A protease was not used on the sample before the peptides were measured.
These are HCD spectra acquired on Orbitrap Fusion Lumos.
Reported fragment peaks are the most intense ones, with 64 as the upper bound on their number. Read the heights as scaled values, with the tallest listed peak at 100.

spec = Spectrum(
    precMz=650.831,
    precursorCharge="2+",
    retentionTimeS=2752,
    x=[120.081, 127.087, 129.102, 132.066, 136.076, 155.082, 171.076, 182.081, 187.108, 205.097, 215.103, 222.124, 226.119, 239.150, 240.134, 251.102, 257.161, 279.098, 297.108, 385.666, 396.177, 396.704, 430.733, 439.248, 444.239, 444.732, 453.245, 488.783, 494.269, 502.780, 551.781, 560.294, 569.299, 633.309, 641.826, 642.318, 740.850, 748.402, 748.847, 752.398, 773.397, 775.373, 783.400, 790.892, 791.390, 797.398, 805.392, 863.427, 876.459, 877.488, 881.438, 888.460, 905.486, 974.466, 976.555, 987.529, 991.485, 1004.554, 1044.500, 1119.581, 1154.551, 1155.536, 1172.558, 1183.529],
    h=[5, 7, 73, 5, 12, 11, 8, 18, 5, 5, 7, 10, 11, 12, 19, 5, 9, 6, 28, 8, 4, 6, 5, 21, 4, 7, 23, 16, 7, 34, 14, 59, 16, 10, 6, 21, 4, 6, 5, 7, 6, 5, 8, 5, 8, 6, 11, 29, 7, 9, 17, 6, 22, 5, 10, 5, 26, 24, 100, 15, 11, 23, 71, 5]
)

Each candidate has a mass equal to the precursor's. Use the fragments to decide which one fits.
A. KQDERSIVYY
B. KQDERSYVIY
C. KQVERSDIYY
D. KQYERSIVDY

Candidate D.

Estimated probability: 0.99
Identified fragments: 182.08 [y1], 297.11 [y2], 396.18 [y3], 752.40 [y6], 881.44 [y7], 1044.50 [y8], 1172.56 [y9], 257.16 [b2], 396.70 [b6(2+)], 905.49 [b7], 453.25 [b7(2+)], 1004.55 [b8], 502.78 [b8(2+)], 1119.58 [b9], 560.29 [b9(2+)], 279.10 [y2-H2O], 863.43 [y7-H2O], 1154.55 [y9-H2O], 1155.54 [y9-NH3], 239.15 [b2-H2O], 240.13 [b2-NH3], 775.37 [b6-NH3], 888.46 [b7-NH3], 444.24 [b7-H2O(2+)], 444.73 [b7-NH3(2+)], 987.53 [b8-NH3], 494.27 [b8-NH3(2+)], 551.78 [b9-NH3(2+)], 877.49 [a7], 976.56 [a8], 641.83 [prec-H2O(2+)], 642.32 [prec-NH3(2+)], 187.11 [internal-VD-CO], 215.10 [internal-VD], 136.08 [imm Y]